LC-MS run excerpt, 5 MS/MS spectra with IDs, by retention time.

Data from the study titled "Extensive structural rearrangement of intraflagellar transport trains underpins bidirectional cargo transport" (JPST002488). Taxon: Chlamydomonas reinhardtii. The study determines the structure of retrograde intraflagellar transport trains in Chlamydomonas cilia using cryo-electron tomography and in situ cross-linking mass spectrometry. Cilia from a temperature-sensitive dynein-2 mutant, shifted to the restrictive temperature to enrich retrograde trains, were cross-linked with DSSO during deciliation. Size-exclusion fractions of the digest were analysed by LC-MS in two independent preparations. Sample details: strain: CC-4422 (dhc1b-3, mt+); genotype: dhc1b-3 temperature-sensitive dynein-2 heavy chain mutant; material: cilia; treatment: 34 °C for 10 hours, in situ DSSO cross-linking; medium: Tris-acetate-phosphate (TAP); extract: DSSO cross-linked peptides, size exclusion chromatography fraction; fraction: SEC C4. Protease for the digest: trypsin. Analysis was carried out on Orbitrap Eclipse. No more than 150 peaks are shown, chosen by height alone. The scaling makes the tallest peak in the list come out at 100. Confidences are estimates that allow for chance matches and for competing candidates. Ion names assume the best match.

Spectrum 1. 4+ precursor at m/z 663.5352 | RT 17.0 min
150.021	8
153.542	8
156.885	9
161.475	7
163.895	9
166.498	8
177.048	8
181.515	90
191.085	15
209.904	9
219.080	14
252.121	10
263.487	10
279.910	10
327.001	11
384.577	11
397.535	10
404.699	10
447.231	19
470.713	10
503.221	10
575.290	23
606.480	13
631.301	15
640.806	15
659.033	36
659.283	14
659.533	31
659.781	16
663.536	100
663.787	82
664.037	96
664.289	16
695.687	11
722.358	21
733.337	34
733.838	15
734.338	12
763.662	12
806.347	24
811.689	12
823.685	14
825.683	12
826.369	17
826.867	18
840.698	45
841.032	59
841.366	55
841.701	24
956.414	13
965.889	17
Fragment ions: 191.085 (a2), 219.080 (b2), 447.231 (y5), 575.290 (y7), 631.301 (y14-H2O(2+)), 659.033 (precursor-H2O(4+)), 659.283 (precursor-NH3(4+)), 659.533 (precursor-NH3(4+) iso1), 659.781 (precursor-NH3(4+) iso2), 663.536 (precursor(4+)), 663.787 (precursor(4+) iso1), 664.037 (precursor(4+) iso2), 664.289 (precursor(4+) iso3), 722.358 (y8), 733.337 (y16(2+)), 733.838 (y16(2+) iso1), 734.338 (y16(2+) iso2), 811.689 (y24(3+)), 826.369 (y18(2+)), 826.867 (y18(2+) iso1), 840.698 (y25(3+)), 841.032 (y25(3+) iso1), 841.366 (y25(3+) iso2), 841.701 (y25(3+) iso3), 956.414 (y20(2+))
Candidate: MSQQQHMEGEGEGGKEGEFGAGTGGR
Est. probability: 90%
Precursor error: -0.7 ppm
Bond coverage: 8 of 25

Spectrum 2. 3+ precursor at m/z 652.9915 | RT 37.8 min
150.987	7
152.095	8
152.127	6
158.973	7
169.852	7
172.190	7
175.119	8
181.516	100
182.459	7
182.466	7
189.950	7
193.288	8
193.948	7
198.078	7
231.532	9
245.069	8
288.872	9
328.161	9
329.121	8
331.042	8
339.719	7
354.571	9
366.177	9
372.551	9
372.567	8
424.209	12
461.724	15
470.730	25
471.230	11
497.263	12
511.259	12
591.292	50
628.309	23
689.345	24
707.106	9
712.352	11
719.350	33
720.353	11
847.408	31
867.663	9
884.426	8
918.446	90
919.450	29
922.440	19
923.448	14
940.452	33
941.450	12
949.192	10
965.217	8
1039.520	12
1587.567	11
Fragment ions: 175.119 (y1), 328.161 (internal-AQQ), 366.177 (internal-HID), 424.209 (y7(2+)), 461.724 (b8-H2O(2+)), 470.730 (b8(2+)), 471.230 (b8(2+) iso1), 511.259 (b9-H2O(2+)), 591.292 (y5), 628.309 (b5), 712.352 (b13(2+)), 719.350 (y6), 720.353 (y6 iso1), 847.408 (y7), 918.446 (y8), 919.450 (y8 iso1), 922.440 (b8-H2O), 923.448 (b8-H2O iso1), 940.452 (b8), 941.450 (b8 iso1), 1039.520 (b9)
Candidate: VYHIDPNTVAQQGMVER
Est. probability: 99%
Precursor error: +0.2 ppm
Bond coverage: 8 of 16

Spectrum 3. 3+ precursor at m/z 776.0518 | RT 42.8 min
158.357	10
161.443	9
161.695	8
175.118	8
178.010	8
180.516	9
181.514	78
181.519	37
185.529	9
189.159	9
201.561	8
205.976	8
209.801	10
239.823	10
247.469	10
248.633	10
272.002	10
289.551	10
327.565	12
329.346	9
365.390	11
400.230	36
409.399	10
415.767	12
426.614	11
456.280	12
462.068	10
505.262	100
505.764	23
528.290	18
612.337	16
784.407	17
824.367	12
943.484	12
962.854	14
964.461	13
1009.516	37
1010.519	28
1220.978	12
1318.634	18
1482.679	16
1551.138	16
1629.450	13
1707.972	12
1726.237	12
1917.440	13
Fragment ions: 175.118 (y1), 400.230 (y3), 505.262 (y8(2+)), 505.764 (y8(2+) iso1), 528.290 (y4), 612.337 (b6), 784.407 (y6), 1009.516 (y8), 1010.519 (y8 iso1)
Candidate: EALGIQGPSTFSEPQQQQPQR
Est. probability: 90%
Precursor error: -0.6 ppm
Bond coverage: 6 of 20

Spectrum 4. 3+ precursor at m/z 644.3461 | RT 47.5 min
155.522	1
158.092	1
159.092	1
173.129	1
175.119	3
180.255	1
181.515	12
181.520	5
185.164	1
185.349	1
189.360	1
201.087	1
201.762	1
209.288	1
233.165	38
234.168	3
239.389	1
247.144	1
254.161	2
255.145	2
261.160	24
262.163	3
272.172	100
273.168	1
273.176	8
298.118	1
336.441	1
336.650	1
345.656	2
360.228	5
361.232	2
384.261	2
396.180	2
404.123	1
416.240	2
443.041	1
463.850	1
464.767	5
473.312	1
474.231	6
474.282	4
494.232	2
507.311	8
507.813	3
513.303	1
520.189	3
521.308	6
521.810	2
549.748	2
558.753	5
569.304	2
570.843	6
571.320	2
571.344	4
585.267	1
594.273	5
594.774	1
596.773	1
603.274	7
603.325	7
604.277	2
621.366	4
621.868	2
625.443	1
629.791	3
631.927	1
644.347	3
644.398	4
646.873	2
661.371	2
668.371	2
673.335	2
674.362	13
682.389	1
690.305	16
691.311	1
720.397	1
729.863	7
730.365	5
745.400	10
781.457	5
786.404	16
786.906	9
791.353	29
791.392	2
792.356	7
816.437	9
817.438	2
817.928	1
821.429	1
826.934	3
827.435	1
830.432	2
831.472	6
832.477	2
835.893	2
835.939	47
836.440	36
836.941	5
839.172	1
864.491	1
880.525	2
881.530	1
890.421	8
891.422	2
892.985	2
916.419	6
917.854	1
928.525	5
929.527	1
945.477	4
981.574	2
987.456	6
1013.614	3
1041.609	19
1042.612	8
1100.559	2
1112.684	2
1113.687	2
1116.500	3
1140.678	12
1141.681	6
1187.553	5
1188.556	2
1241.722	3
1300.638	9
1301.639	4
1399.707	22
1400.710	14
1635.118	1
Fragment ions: 158.092 (y1-NH3), 175.119 (y1), 233.165 (a2), 234.168 (a2 iso1), 254.161 (y2-H2O), 255.145 (y2-NH3), 261.160 (b2), 262.163 (b2 iso1), 272.172 (y2), 273.176 (y2 iso1), 336.650 (y6-H2O(2+)), 345.656 (y6(2+)), 360.228 (b3), 361.232 (b3 iso1), 396.180 (y7(2+)), 416.240 (b7(2+)), 464.767 (b8(2+)), 473.312 (b4), 474.231 (y4), 521.308 (b9(2+)), 521.810 (b9(2+) iso1), 570.843 (b10(2+)), 571.344 (b10(2+) iso1), 585.267 (y5-H2O), 603.274 (y5), 604.277 (y5 iso1), 621.366 (b11(2+)), 621.868 (b11(2+) iso1), 644.347 (precursor(3+)), 690.305 (y6), 691.311 (y6 iso1), 720.397 (b13-H2O(2+)), 729.863 (y13(2+)), 730.365 (y13(2+) iso1), 786.404 (y14(2+)), 786.906 (y14(2+) iso1), 791.353 (y7), 792.356 (y7 iso1), 821.429 (b15-H2O(2+)), 826.934 (y15-H2O(2+)), 827.435 (y15-H2O(2+) iso1), 830.432 (b15(2+)), 831.472 (b7), 832.477 (b7 iso1), 835.939 (y15(2+)), 836.440 (y15(2+) iso1), 836.941 (y15(2+) iso2), 890.421 (y8), 891.422 (y8 iso1), 928.525 (b8), 929.527 (b8 iso1), 1013.614 (a9), 1041.609 (b9), 1042.612 (b9 iso1), 1100.559 (y10), 1112.684 (a10), 1113.687 (a10 iso1), 1140.678 (b10), 1141.681 (b10 iso1), 1241.722 (b11)
Candidate: FIVLSRDPLVTSESDPR
Est. probability: 99%
Precursor error: +0.2 ppm
Bond coverage: 12 of 16
Probable second peptide in the scan: KALAEC(cam)AGDAEAAAEWLR/3 at m/z 644.65, with 384.261 (b4), 474.282 (y3), 513.303 (b5), 603.325 (y4), 673.335 (b6), 674.362 (y5), 745.400 (y6), 816.437 (y7), 916.419 (b9), 945.477 (y8), 987.456 (b10), 1116.500 (b11), 1188.556 (y11)

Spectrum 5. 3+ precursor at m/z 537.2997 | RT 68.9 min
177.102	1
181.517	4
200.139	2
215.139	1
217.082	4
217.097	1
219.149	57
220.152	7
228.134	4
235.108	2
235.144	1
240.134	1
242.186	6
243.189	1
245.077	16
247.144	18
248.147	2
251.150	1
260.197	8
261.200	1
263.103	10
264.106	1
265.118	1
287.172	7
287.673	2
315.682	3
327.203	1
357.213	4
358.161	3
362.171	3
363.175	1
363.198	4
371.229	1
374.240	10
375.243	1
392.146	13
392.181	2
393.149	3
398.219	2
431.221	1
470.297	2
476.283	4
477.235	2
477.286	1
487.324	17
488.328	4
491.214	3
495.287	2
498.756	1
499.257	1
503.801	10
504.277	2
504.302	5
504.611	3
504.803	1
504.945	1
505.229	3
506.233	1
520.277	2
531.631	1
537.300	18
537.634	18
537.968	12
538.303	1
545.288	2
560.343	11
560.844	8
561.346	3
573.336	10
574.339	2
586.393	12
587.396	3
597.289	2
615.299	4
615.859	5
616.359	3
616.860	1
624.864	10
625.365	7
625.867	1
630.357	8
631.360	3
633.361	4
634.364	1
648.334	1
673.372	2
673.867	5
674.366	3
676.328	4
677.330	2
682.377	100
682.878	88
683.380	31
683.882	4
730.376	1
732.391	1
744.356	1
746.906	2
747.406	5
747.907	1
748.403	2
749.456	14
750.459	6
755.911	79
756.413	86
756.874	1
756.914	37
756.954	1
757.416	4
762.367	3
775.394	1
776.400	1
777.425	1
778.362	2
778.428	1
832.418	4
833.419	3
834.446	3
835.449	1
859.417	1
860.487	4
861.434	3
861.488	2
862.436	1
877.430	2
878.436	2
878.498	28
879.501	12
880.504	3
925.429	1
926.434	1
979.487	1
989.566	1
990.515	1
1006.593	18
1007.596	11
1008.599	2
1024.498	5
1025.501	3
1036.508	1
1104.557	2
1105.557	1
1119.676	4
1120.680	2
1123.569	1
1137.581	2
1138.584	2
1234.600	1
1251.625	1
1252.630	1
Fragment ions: 200.139 (internal-LN-CO), 217.082 (internal-DE-CO), 219.149 (a2), 220.152 (a2 iso1), 228.134 (internal-LN), 235.108 (internal-FD-CO), 242.186 (y2-H2O), 243.189 (y2-H2O iso1), 245.077 (internal-DE), 247.144 (b2), 248.147 (b2 iso1), 260.197 (y2), 261.200 (y2 iso1), 263.103 (internal-FD), 264.106 (internal-FD iso1), 327.203 (internal-VLN), 357.213 (y3-NH3), 358.161 (internal-DEI), 362.171 (b3), 363.175 (b3 iso1), 371.229 (internal-EIK), 374.240 (y3), 375.243 (y3 iso1), 392.146 (internal-FDE), 392.181 (internal-EYV), 393.149 (internal-FDE iso1), 431.221 (b7(2+)), 470.297 (y4-NH3), 487.324 (y4), 488.328 (y4 iso1), 491.214 (b4), 495.287 (y8-NH3(2+)), 503.801 (y8(2+)), 504.277 (y12(3+)), 504.302 (y8(2+) iso1), 504.611 (y12(3+) iso1), 504.803 (y8(2+) iso2), 504.945 (y12(3+) iso2), 505.229 (internal-FDEI), 506.233 (internal-FDEI iso1), 520.277 (internal-KEYV), 537.300 (precursor(3+)), 537.634 (precursor(3+) iso1), 537.968 (precursor(3+) iso2), 538.303 (precursor(3+) iso3), 560.343 (y9(2+)), 560.844 (y9(2+) iso1), 561.346 (y9(2+) iso2), 586.393 (y5), 587.396 (y5 iso1), 615.859 (y10-H2O(2+)), 616.359 (y10-H2O(2+) iso1), 616.860 (y10-H2O(2+) iso2), 624.864 (y10(2+)), 625.365 (y10(2+) iso1), 625.867 (y10(2+) iso2), 673.372 (y11-H2O(2+)), 673.867 (y11-NH3(2+)), 674.366 (y11-NH3(2+) iso1), 682.377 (y11(2+)), 682.878 (y11(2+) iso1), 683.380 (y11(2+) iso2), 683.882 (y11(2+) iso3), 732.391 (b6), 746.906 (y12-H2O(2+)), 749.456 (y6), 750.459 (y6 iso1), 755.911 (y12(2+)), 756.413 (y12(2+) iso1), 756.914 (y12(2+) iso2), 757.416 (y12(2+) iso3), 860.487 (y7-H2O), 861.434 (b7), 861.488 (y7-H2O iso1), 862.436 (b7 iso1), 878.498 (y7), 879.501 (y7 iso1), 880.504 (y7 iso2), 989.566 (y8-NH3), 1006.593 (y8), 1007.596 (y8 iso1), 1008.599 (y8 iso2), 1024.498 (b8), 1025.501 (b8 iso1), 1119.676 (y9), 1120.680 (y9 iso1), 1123.569 (b9)
Candidate: VFDEIKEYVLNLK
Est. probability: 99%
Precursor error: +0.6 ppm
Bond coverage: 11 of 12